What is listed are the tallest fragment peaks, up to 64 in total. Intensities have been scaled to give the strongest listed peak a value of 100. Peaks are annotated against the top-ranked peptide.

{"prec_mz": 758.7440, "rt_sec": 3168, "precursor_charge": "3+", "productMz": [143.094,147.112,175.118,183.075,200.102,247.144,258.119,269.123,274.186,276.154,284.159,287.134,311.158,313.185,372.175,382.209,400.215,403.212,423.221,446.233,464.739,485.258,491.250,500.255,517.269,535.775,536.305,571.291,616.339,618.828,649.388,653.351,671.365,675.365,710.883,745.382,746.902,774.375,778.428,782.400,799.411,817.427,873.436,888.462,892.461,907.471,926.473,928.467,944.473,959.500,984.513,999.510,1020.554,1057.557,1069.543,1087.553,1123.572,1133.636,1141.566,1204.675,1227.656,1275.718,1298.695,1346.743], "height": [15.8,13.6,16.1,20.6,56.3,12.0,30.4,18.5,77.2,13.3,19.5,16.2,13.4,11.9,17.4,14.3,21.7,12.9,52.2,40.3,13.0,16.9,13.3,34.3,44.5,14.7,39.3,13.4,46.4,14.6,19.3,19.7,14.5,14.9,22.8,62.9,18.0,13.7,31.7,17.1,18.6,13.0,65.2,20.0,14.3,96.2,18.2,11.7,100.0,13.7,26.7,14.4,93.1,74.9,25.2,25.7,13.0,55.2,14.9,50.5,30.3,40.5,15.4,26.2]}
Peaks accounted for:
147.112	y1
276.154	y2
423.221	y3
536.305	y4
649.388	y5
778.428	y6
907.471	y7
1020.554	y8
1133.636	y9
1204.675	y10
1275.718	y11
1346.743	y12
200.102	b2
287.134	b3
400.215	b4
671.365	b7
928.467	b9
999.510	b10
183.075	b2-17
269.123	b3-18
382.209	b4-18
782.400	b8-18
1123.572	b12-18
372.175	internal-IEE
485.258	internal-LIEE
Likeliest peptide: AQSIATVEQAAALIEELLFEK, probability 99%
Mods: none
Chemical formula: C102H168N24O34
Precursor mass error: -2.3 ppm
Intensity explained: 42%
Cleavages seen: 16 of 20

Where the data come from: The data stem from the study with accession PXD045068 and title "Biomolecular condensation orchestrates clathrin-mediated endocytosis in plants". Sample species: Arabidopsis thaliana. PSB-D Arabidopsis cell suspension cultures expressing AtEH1-linker-TurboID; biotinylated proteins streptavidin-enriched and digested; LC-MS/MS on Q Exactive; Mascot search; enrichment scored against unrelated-bait TurboID datasets. Experimental condition: strain: PSB-D; material: cell suspension culture. The enzyme used for digestion was trypsin. The instrument in this experiment was Q Exactive.